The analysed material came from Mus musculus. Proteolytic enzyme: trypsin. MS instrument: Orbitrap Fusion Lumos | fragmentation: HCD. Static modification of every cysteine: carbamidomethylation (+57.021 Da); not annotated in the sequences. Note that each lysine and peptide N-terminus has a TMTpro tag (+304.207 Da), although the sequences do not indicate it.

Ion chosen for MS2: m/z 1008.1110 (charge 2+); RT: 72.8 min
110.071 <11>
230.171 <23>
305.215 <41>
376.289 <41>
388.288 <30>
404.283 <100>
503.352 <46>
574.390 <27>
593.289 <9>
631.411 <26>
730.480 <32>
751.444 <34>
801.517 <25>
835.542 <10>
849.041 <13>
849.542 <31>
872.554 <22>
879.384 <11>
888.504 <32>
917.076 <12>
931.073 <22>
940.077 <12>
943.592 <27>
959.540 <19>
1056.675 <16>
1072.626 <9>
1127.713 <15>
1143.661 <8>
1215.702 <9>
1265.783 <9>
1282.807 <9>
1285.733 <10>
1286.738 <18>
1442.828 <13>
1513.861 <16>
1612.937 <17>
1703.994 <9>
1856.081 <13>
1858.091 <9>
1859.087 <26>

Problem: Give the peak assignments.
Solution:
751.444,y3 +KYH
888.504,y4 +H
959.540,y5 +A
1072.626,y6 +L
1143.661,y7 +A
1285.733,y9 +AA
404.283,b1 +V
503.352,b2 +V
574.390,b3 +A
631.411,b4 +G
730.480,b5 +V
801.517,b6 +A
872.554,b7 +A
943.592,b8 +A
1056.675,b9 +L
1127.713,b10 +A
849.041,b12++ +HK
376.289,a1
110.071,H immonium
305.215,cleaved tag

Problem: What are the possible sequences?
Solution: VVAGVAAALAHKYH (prob. 99%)

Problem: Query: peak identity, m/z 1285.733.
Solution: m/z 1285.733 is due to y9, that is, the last 9 residues (AAALAHKYH), charge 1+.